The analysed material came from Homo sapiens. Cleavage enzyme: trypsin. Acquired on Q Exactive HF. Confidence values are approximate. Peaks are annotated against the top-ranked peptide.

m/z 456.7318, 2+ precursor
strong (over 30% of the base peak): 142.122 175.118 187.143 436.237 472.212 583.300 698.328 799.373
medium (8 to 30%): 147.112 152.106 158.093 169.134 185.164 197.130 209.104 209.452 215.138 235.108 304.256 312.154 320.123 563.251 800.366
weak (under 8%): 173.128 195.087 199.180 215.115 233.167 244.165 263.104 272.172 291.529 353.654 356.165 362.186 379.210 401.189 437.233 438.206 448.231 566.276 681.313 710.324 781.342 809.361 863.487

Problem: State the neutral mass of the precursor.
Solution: 911.449 Da, obtained as 2 × (m/z − 1.00728).

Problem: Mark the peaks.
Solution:
* 583.300 = y5+
* 698.328 = y6+
* 187.143 = a2+
* 799.373 = y7+
* 175.118 = y1+
* 436.237 = y4+
* 215.138 = b2+
* 158.093 = y1-NH3+
* 197.130 = b2-H2O+
* 235.108 = internal-DF-CO
* 312.154 = b3-H2O+
* 320.123 = internal-DFG
* 215.115 = y2-NH3+
* 263.104 = internal-DF
* 379.210 = y3+
* 566.276 = y5-NH3+
* 362.186 = y3-NH3+
* 681.313 = b6+

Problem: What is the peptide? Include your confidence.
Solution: LTDFGFGR
Estimated confidence: 0.99
Close rivals: -

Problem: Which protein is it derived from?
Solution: Testis-specific serine/threonine-protein kinase 6 (TSSK6, Q9BXA6), residues 152 to 159.